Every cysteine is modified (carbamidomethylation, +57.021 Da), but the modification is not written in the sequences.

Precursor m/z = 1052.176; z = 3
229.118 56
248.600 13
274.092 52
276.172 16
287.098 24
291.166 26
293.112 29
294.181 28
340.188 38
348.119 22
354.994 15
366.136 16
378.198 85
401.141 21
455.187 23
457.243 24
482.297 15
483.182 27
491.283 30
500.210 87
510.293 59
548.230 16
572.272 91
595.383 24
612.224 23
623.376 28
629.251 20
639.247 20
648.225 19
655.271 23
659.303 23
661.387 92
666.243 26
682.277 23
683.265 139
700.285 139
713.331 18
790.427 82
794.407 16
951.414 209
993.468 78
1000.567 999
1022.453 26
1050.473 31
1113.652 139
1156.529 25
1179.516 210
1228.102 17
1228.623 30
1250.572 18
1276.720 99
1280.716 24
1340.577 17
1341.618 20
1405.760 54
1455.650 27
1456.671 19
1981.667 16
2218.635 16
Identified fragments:
y10	1000.567
b7-NH3	683.265
y11	1113.652
b7	700.285
y12	1276.720
y7	661.387
internal PPVYD	572.272
b5	500.210
y4	378.198
y8	790.427
b10	993.468
internal PIEGL	510.293
internal VE	229.118
y13	1405.760
internal PIE	340.188
y5	491.283
internal YE	293.112
internal PPV	294.181
internal PIEGLL	623.376
b5-NH3	483.182
y3	291.166
b11	1156.529
internal PPVY	457.243
b3	287.098
internal PPVYDS	659.303
b6-NH3	612.224
b7-H2O	682.277
b4	401.141
b6	629.251
y22++	1228.102
b13-H2O	1340.577
Best candidate: NGDNVEAPPVYDSYEVEYLPIEGLLSSGK (99%)
Cleavages seen: 16 of 28; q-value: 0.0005; Protein: Seizure protein 6 homolog (SEZ6, Q53EL9); Position in protein: 475-503; Protein's organism: Homo sapiens; Residues whose order the peaks leave open: N1-D3, P8-V10, D12-V16, P20-I21, G23-L24, S27-K29

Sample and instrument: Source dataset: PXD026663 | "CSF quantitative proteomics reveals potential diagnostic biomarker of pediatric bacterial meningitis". The sample material stems from Homo sapiens. Conditions of this sample: material: cerebrospinal fluid. The proteins had been digested by trypsin. Acquired on Q Exactive. Charge deconvolution was applied to those fragments whose charge was readable.